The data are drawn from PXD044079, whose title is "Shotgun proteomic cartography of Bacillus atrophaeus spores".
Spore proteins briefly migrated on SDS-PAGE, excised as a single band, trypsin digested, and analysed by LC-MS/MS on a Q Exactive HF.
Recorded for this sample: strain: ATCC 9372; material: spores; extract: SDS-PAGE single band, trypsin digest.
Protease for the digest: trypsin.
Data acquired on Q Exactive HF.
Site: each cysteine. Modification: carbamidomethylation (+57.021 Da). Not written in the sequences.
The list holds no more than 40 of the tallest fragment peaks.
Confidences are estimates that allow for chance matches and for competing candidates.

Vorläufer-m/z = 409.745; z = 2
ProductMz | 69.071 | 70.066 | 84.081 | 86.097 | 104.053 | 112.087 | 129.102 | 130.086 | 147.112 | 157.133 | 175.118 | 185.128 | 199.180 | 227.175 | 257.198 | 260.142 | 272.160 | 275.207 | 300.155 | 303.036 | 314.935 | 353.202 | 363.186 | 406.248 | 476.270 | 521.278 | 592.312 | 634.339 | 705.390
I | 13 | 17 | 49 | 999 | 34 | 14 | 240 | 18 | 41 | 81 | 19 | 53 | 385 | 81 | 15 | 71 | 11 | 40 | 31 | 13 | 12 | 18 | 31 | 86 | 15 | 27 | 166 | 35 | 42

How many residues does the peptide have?
7 residues long.

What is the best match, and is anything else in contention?
LLADMKK
ID confidence: confident
Other contenders: none in contention

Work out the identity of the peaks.
y1 147.112, y2 275.207, y3 406.248, y4 521.278, y5 592.312, y6 705.390, y6^2 353.202, b2 227.175, y1-18 129.102, y1-17 130.086, y2-18 257.198, a2 199.180, int. LA-28 157.133, int. LA 185.128, int. MK 260.142, int. LAD 300.155, immonium K-17 84.081, immonium L/I 86.097, immonium M 104.053

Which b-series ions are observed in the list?
b2.